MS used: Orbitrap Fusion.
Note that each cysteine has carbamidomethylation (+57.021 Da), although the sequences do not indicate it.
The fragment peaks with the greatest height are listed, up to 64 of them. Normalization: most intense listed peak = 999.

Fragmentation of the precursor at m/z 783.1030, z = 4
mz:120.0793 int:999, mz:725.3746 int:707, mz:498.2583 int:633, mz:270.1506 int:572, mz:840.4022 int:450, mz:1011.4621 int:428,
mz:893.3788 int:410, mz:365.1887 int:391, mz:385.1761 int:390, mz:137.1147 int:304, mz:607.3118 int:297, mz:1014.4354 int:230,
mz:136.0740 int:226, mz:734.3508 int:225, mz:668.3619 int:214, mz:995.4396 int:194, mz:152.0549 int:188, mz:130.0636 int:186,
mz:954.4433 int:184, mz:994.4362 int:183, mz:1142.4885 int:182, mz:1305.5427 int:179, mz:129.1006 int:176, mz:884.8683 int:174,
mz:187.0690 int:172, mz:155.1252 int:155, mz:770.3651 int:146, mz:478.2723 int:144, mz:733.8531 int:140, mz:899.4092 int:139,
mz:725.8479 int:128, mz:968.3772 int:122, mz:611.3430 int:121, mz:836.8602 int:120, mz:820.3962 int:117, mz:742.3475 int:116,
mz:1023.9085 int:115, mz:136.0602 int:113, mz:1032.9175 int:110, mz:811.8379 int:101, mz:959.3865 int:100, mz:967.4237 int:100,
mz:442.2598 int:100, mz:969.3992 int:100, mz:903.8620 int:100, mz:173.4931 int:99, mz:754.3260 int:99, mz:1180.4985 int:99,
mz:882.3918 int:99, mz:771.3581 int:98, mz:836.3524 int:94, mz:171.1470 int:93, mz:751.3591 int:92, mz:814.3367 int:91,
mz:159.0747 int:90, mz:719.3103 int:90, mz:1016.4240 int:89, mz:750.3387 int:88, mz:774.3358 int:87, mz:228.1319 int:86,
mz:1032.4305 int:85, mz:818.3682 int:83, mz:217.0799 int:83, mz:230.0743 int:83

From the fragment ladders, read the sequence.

The uncharged mass of the precursor at m/z 783.1030 (4+) is 3128.383 Da.

The y series goes from the C-terminus, and its starting value is water plus a proton (19.018):
y1 155.1252: +136.1074 = K(+8.01)
y2 270.1506: +115.0254 = D
y3 385.1761: +115.0255 = D
y4 498.2583: +113.0822 = L/I
y5 611.3430: +113.0847 = L/I
y6 668.3619: +57.0189 = G
y7 725.3746: +57.0127 = G
y8 840.4022: +115.0276 = D
y9 954.4433: +114.0411 = N
y10 1011.4621: +57.0188 = G
What remains between the final y ion and the whole peptide (MH+)? 2117.93 = an unresolved gap

b series, N-terminal residue first, counted from a proton (1.007):
b2 228.1319: +227.1246 = possibly A + R, or L/I + N, or Q + V (order not shown)
b3 365.1887: +137.0568 = H
b4 478.2723: +113.0836 = L/I
b5 607.3118: +129.0395 = E
b6 770.3651: +163.0533 = Y
b7 899.4092: +129.0441 = E
b8 1014.4354: +115.0262 = D
b9 1142.4885: +128.0531 = Q
b10 1305.5427: +163.0542 = Y

From b 1305.5427, y 1011.4621 and the neutral mass: 813.39 = an unresolved gap

The steps fix [227.1246 Da]HLEYEDQY[813.39 Da]GNDGGLLDDK[+8.0142], where a mass stands for residues that they leave open. L stands for leucine or isoleucine, which have the same mass.

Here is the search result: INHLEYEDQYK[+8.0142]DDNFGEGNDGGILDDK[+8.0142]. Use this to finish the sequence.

IN accounts for the 227.1246 gap (calc. 227.127).
K[+8.0142]DDNFGE accounts for the 813.39 gap (calc. 813.338).
Its calculated mass is 3128.382 Da, and the precursor gives 3128.383.

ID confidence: 99%
Peak identities: 120.0793: imm F, 136.0740: imm Y, 137.1147: y(1)-H2O, 155.1252: y(1), 159.0747: int GE-CO, 187.0690: int GE, 228.1319: b(2), 230.0743: int DN, 270.1506: y(2), 365.1887: b(3), 385.1761: y(3), 478.2723: b(4), 498.2583: y(4), 607.3118: b(5), 611.3430: y(5), 668.3619: y(6), 725.3746: y(7), 770.3651: b(6), 771.3581: b(6) isotope, 836.3524: b(13) 2+, 836.8602: b(13) 2+ isotope, 840.4022: y(8), 882.3918: b(7)-NH3, 884.8683: b(14)-NH3 2+, 893.3788: b(14) 2+, 899.4092: b(7), 954.4433: y(9), 994.4362: y(18) 2+, 995.4396: b(16) 2+, 1011.4621: y(10), 1014.4354: b(8), 1142.4885: b(9), 1180.4985: y(21) 2+, 1305.5427: b(10)